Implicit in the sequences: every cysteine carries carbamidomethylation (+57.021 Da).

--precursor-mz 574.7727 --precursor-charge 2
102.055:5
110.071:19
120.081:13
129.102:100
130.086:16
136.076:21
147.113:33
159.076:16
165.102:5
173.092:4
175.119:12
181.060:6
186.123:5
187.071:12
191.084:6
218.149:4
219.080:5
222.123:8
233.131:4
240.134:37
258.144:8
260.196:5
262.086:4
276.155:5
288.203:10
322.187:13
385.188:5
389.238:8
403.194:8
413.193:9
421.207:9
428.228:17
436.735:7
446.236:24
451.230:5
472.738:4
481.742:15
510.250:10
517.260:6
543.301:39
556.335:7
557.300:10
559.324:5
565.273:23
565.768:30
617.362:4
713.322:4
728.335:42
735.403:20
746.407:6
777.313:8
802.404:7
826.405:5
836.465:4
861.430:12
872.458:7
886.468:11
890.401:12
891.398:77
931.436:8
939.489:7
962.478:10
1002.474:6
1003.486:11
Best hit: EKYYNEFR
Confidence in the match: confident, 99%
Theoretical neutral mass: 1147.5298 Da
Precursor error: +0.9 ppm
Matched intensity: 36%
Bonds covered: 7 of 7
Precursor neutral mass: 1147.531 Da
Interpreted peaks:
102.055:5 a1
110.071:19 n/a
120.081:13 imm(F)
129.102:100 n/a
130.086:16 n/a
136.076:21 imm(Y)
147.113:33 n/a
159.076:16 n/a
165.102:5 n/a
173.092:4 n/a
175.119:12 y1
181.060:6 n/a
186.123:5 n/a
187.071:12 n/a
191.084:6 n/a
218.149:4 n/a
219.080:5 n/a
222.123:8 n/a
233.131:4 n/a
240.134:37 b2-H2O
258.144:8 b2
260.196:5 n/a
262.086:4 n/a
276.155:5 n/a
288.203:10 n/a
322.187:13 y2
385.188:5 n/a
389.238:8 n/a
403.194:8 b3-H2O
413.193:9 n/a
421.207:9 b3
428.228:17 n/a
436.735:7 n/a
446.236:24 n/a
451.230:5 y3
472.738:4 n/a
481.742:15 n/a
510.250:10 y7^2+
517.260:6 n/a
543.301:39 n/a
556.335:7 n/a
557.300:10 n/a
559.324:5 n/a
565.273:23 y4
565.768:30 p-H2O^2+
617.362:4 n/a
713.322:4 n/a
728.335:42 y5
735.403:20 n/a
746.407:6 n/a
777.313:8 n/a
802.404:7 n/a
826.405:5 n/a
836.465:4 n/a
861.430:12 n/a
872.458:7 n/a
886.468:11 n/a
890.401:12 n/a
891.398:77 y6
931.436:8 n/a
939.489:7 n/a
962.478:10 n/a
1002.474:6 y7-NH3
1003.486:11 n/a

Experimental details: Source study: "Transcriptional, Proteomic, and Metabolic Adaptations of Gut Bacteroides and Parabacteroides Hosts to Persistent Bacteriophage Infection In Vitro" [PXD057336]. The study asks how gut Bacteroides and Parabacteroides hosts adapt to persistent phage infection (crAss-like and other phages), allowing phage and host to coexist. Four phage-host pairs were serially co-cultured with phage, or without phage as controls, for 5 days in FAB medium, with 4 biological replicates each. Cell pellets and culture supernatants were collected at mid-log phase on day 5 for proteomics. The digesting enzyme was trypsin. Instrument and fragmentation method: Orbitrap Exploris 480, HCD.